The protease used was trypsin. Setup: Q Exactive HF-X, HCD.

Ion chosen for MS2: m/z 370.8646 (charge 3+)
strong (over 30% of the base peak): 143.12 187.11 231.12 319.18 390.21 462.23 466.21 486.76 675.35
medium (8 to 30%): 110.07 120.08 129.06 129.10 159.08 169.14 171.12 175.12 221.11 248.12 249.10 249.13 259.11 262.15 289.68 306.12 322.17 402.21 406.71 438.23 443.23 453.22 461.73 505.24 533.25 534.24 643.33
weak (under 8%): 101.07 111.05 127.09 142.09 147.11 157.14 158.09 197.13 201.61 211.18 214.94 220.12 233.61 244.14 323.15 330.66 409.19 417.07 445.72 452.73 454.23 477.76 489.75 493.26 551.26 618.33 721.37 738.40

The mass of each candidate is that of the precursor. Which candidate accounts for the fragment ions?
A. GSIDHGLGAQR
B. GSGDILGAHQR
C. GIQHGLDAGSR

C, sequence GIQHGLDAGSR. Ion matches (b and y): 2 for A, 1 for B and 11 for C.

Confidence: firm, 99%
Fragment ions: a2 (143.12); y4 (390.21); y3 (319.18); y7 (675.35); y9-17(2+) (462.23); y5 (505.24); y9-18(2+) (461.73); y2 (262.15); y1 (175.12); imm(H) (110.07); b2 (171.12); y8(2+) (406.71); y2-18 (244.14); b5 (493.26); b7 (721.37); imm(Q) (101.07); int(QHG) (323.15); y6 (618.33); y1-17 (158.09)